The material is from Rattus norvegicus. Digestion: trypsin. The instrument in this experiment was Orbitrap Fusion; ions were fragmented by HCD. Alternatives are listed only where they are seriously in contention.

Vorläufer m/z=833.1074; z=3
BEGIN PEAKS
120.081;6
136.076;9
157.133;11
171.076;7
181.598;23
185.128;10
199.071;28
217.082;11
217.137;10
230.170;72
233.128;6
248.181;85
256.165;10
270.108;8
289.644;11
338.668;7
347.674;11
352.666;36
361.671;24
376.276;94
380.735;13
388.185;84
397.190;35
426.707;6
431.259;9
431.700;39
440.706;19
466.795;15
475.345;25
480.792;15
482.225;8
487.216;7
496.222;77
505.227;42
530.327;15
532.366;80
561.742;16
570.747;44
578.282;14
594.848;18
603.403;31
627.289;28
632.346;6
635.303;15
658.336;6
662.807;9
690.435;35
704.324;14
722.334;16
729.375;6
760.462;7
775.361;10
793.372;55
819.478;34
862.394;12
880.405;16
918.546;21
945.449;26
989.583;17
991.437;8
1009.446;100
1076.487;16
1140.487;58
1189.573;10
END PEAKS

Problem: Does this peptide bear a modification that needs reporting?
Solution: Yes. On the peptide: a TMT 6/10/11-plex tag on the N-terminus, oxidation on M4 and a TMT 6/10/11-plex tag on K22.

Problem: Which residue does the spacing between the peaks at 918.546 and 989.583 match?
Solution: A gap of 71.037 fits alanine (A), residue mass 71.037.

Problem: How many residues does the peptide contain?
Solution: Residue count: 22.

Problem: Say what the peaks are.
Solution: [(376.276, "y1 +K[TMT6plex]"), (475.345, "y2 +V"), (532.366, "y3 +G"), (603.403, "y4 +A"), (690.435, "y5 +S"), (819.478, "y6 +E"), (918.546, "y7 +V"), (989.583, "y8 +A"), (578.282, "b4"), (635.303, "b5 +G"), (722.334, "b6 +S"), (793.372, "b7 +A"), (880.405, "b8 +S"), (1009.446, "b9 +E"), (1140.487, "b10 +M"), (658.336, "b6-CH4SO"), (704.324, "b6-H2O"), (729.375, "b7-CH4SO"), (775.361, "b7-H2O"), (862.394, "b8-H2O"), (945.449, "b9-CH4SO"), (991.437, "b9-H2O"), (1076.487, "b10-CH4SO"), (1189.573, "b11-CH4SO"), (157.133, "int. LA-CO"), (185.128, "int. LA"), (199.071, "int. SE-H2O"), (217.082, "int. SE"), (256.165, "int. LAA"), (230.170, "whole tag")]

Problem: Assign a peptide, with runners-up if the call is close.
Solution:
1) [TMT6plex]-SGGM[Oxidation]GSASEMLAALAVESAGVK[TMT6plex]: secure

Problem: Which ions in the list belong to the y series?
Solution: y1, y2, y3, y4, y5, y6, y7 and y8.

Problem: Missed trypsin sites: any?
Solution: No missed cleavages.

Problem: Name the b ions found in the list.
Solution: b4, b5, b6, b7, b8, b9 and b10.

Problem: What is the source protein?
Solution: A-kinase anchor protein 12 (Akap12, Q5QD51), residues 1575 to 1596.